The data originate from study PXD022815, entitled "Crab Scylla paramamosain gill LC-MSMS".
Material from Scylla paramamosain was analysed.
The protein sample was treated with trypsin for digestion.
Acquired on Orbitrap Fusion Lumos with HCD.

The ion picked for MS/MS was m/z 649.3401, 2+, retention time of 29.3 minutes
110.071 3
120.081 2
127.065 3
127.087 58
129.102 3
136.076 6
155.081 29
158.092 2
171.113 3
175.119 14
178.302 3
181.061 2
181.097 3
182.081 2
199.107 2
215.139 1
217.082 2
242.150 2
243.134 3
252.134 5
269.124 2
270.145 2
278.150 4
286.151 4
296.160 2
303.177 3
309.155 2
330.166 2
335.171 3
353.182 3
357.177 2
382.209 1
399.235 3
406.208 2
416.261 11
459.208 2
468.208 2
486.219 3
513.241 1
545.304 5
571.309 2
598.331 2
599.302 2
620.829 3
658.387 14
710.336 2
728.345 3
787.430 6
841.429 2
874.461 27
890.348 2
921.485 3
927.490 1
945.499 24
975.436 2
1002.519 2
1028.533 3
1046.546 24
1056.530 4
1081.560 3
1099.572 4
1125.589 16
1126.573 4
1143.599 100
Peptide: GPPTASELELQR 99%
PTMs: none
Molecular formula: C55H92N16O20
Precursor mass error: -1.3 ppm
Explained intensity: 87%
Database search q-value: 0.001
Protein match: Uncharacterized protein (O3P69_009409, A0AAW0SVB2)
Protein positions: 30-41
Protein's organism: Scylla paramamosain
Observed mass: 1296.666 Da
Residues whose order the peaks leave open: none
Peaks accounted for:
m/z 127.087: a2
m/z 155.081: b2
m/z 158.092: y1-NH3
m/z 171.113: int. PT-CO
m/z 175.119: y1
m/z 181.097: int. PT-H2O
m/z 199.107: int. PT
m/z 215.139: int. EL-CO
m/z 217.082: int. SE
m/z 242.150: int. LQ
m/z 243.134: int. EL
m/z 252.134: b3
m/z 270.145: int. PTA
m/z 278.150: int. PPT-H2O
m/z 286.151: y2-NH3
m/z 296.160: int. PPT
m/z 303.177: y2
m/z 330.166: int. SEL
m/z 335.171: b4-H2O
m/z 353.182: b4
m/z 357.177: int. PTAS
m/z 399.235: y3-NH3
m/z 406.208: b5-H2O
m/z 416.261: y3
m/z 459.208: int. SELE
m/z 486.219: int. PTASE
m/z 545.304: y4
m/z 599.302: int. PTASEL
m/z 620.829: y11^2
m/z 658.387: y5
m/z 787.430: y6
m/z 874.461: y7
m/z 927.490: y8-H2O
m/z 945.499: y8
m/z 1028.533: y9-H2O
m/z 1046.546: y9
m/z 1125.589: y10-H2O
m/z 1126.573: y10-NH3
m/z 1143.599: y10